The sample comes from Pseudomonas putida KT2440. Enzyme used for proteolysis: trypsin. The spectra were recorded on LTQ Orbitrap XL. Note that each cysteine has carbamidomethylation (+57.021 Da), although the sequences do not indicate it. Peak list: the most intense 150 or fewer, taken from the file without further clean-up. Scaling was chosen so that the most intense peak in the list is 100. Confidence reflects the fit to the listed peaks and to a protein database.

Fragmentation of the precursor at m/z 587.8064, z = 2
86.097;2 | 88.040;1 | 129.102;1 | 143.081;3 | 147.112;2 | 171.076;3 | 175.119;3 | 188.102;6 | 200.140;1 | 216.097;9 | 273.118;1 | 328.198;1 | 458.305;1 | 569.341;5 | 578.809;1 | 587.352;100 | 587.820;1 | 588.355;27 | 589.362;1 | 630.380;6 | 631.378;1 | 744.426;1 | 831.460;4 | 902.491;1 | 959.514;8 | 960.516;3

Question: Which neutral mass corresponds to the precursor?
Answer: Taking the proton mass 1.00728 off the m/z and then multiplying by 2 gives 1173.598 Da.

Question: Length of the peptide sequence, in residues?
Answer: It has 12 residues.

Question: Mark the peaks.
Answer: 86.097 (imm(L/I)); 129.102 (y1-H2O); 147.112 (y1); 188.102 (a2); 216.097 (b2); 273.118 (b3); 630.380 (y6); 631.378 (y6+i); 744.426 (y7); 831.460 (y8); 902.491 (y9); 959.514 (y10); 960.516 (y10+i)

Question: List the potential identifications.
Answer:
- NTGASNPSSIVK, 0.99

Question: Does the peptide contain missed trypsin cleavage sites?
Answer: Missed cleavages: none.